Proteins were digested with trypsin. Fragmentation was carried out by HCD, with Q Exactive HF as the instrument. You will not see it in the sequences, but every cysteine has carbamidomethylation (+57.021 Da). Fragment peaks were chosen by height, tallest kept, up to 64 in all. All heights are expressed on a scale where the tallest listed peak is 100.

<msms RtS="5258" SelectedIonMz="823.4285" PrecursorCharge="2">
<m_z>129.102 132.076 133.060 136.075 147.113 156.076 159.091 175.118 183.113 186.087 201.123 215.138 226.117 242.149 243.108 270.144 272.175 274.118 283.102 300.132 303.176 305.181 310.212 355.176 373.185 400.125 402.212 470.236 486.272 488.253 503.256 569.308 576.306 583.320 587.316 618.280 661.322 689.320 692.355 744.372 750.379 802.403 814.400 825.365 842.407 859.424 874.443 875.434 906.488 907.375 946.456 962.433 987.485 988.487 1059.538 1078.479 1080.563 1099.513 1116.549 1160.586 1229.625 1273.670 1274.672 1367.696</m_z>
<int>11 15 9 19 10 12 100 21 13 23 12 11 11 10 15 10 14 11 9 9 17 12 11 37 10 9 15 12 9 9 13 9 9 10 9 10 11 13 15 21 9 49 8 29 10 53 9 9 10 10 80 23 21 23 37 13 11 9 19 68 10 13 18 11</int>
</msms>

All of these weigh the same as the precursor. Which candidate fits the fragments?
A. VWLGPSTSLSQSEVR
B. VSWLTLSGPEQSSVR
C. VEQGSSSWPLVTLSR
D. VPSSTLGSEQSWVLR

Answer: B

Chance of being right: 99%
Identified fragments: 175.12 y_1 | 576.31 y_5 | 802.40 y_7 | 859.42 y_8 | 946.46 y_9 | 1059.54 y_10 | 1160.59 y_11 | 1273.67 y_12 | 373.19 b_3 | 486.27 b_4 | 587.32 b_5 | 355.18 b_3-H2O | 569.31 b_5-H2O | 183.11 int. LS-H2O | 201.12 int. LS | 215.14 int. LT | 274.12 int. SW | 159.09 imm W | 1274.67 y_12 M+1